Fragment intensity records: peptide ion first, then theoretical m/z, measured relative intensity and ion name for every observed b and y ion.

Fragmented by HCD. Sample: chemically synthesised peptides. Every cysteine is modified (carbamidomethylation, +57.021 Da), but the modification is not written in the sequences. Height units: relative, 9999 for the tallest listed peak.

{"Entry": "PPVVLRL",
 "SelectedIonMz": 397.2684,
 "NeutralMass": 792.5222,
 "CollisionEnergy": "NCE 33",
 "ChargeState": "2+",
 "moz": [132.1019, 195.1128, 288.2030, 348.7420, 393.2496, 401.2871, 500.3555, 599.4239, 696.4767],
 "height": [100, 300, 400, 3200, 200, 900, 5297, 4699, 9999],
 "ion": ["y(1)", "b(2)", "y(2)", "y(6) 2+", "b(4)", "y(3)", "y(4)", "y(5)", "y(6)"]}

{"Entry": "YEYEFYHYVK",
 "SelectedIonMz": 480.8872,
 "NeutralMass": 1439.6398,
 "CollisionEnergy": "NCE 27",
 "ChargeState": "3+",
 "moz": [147.1128, 246.1812, 273.6554, 293.1132, 355.1870, 409.2445, 428.7213, 456.1765, 493.2425, 516.7085, 546.3035, 574.7742, 585.2191, 639.2955, 709.3668, 856.4352, 985.4778, 1032.4098],
 "height": [2199, 800, 400, 8197, 300, 1700, 1899, 200, 1400, 100, 2500, 9999, 200, 2400, 2500, 5297, 2099, 300],
 "ion": ["y(1)", "y(2)", "y(4) 2+", "b(2)", "y(5) 2+", "y(3)", "y(6) 2+", "b(3)", "y(7) 2+", "b(7) 2+", "y(4)", "y(8) 2+", "b(4)", "y(9) 2+", "y(5)", "y(6)", "y(7)", "b(7)"]}

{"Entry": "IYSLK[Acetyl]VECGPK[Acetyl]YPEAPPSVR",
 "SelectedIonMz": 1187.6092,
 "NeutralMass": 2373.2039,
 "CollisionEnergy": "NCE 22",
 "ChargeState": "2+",
 "moz": [175.1190, 555.3250, 626.3621, 647.3763, 746.4447, 852.4574, 875.4873, 949.4775, 1015.5208, 1035.5179, 1049.5355, 1092.5394, 1282.6790, 1339.7004, 1359.6978, 1499.7311, 1522.7610, 1628.7737, 1727.8422, 1819.8936],
 "height": [800, 8598, 1200, 1000, 1200, 9999, 1200, 400, 2099, 900, 1000, 1400, 1700, 2199, 1500, 1800, 3999, 2400, 1000, 1700],
 "ion": ["y(1)", "y(5)", "y(6)", "b(5)", "b(6)", "y(8)", "b(7)", "y(16) 2+", "y(9)", "b(8)", "y(18) 2+", "b(9)", "y(11)", "y(12)", "b(11)", "y(13)", "b(12)", "y(14)", "y(15)", "b(15)"]}

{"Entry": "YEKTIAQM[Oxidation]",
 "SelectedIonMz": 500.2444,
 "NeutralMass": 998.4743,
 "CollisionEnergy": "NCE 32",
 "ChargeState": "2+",
 "moz": [166.0532, 293.1132, 294.1118, 365.1489, 421.2082, 522.2559, 635.3399, 706.3770, 707.3756, 834.4356, 836.4182],
 "height": [9999, 1999, 1300, 1400, 900, 1899, 1200, 2099, 3899, 1300, 1700],
 "ion": ["y(1)", "b(2)", "y(2)", "y(3)", "b(3)", "b(4)", "b(5)", "b(6)", "y(6)", "b(7)", "y(7)"]}